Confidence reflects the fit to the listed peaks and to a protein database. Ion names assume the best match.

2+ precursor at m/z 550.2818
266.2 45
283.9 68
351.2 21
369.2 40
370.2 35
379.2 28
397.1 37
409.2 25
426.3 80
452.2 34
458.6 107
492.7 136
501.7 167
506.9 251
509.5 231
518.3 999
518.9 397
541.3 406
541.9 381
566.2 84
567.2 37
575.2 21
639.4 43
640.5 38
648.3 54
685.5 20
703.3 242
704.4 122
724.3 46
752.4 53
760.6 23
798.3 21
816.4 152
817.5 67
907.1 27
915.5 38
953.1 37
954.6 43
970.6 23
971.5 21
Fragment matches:
266.2: b3-H2O
351.2: y3
369.2: a4
379.2: b4-H2O
397.1: b4
452.2: y4
458.6: y8++
492.7: y9-H2O++
501.7: y9++
541.3: precursor-H2O++
566.2: y5
567.2: y5 iso1
648.3: b6
703.3: y6
704.4: y6 iso1
798.3: y7-H2O
816.4: y7
817.5: y7 iso1
915.5: y8
Ranking:
  PSVLHNTGM(+15.99)K, 99%
Modifications: oxidation on M9 | Error: -0.1 ppm | Matched intensity: 39% | Backbone bonds with an ion: 7 of 9 | Protein: Nuclear receptor corepressor 2 (NCOR2, Q9Y618) | Organism: Homo sapiens | Precursor neutral mass: 1098.549 Da | Residues the ladder does not order: G8-K10

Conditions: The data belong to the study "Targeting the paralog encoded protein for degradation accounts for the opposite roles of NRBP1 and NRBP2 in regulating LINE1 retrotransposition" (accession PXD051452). Sampled organism(s): Homo sapiens. Experimental condition: strain: MCF-7; material: cells; extract: immunoprecipitate, in-gel trypsin digest. Protease: trypsin. MS2 resolution: low (0.5 m/z tolerance).